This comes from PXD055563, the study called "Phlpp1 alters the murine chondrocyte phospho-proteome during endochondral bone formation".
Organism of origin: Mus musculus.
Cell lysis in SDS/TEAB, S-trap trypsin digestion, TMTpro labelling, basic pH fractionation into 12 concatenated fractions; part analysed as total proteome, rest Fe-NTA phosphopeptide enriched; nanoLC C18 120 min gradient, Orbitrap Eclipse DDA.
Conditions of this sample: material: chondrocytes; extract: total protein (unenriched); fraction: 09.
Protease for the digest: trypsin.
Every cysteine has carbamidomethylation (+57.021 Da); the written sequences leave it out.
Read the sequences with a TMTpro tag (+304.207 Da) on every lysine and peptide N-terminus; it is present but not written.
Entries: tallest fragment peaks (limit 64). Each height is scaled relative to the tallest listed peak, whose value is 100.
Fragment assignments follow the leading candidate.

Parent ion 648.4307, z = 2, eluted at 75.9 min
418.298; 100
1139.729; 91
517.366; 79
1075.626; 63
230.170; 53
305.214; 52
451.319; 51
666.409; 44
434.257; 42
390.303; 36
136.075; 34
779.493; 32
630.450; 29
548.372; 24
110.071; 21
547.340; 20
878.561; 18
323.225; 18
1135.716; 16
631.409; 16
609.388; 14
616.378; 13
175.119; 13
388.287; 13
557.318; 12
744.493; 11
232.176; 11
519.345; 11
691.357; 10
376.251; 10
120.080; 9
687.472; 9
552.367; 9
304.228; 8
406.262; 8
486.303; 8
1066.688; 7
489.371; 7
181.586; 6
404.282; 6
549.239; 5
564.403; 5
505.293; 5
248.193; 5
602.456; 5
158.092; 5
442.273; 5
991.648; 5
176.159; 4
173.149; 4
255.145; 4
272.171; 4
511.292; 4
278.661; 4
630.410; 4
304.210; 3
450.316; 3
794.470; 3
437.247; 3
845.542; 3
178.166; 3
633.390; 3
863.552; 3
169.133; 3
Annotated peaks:
- 451.319: y1
- 552.367: y2
- 609.388: y3
- 666.409: y4
- 779.493: y5
- 878.561: y6
- 418.298: b1
- 517.366: b2
- 630.450: b3
- 687.472: b4
- 744.493: b5
- 845.542: b6
- 390.303: a1
- 489.371: a2
- 602.456: a3
- 305.214: cleaved tag
Leading candidate: LVIGGTK
Conf.: very likely, 90%
Competing matches: IVLGGTK (long shot, 5%)
These differ only by I and L, which have the same mass.
Precursor mass error: -0.1 ppm
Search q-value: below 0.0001
Neutral mass: 1294.847 Da
Residues whose order the peaks leave open: none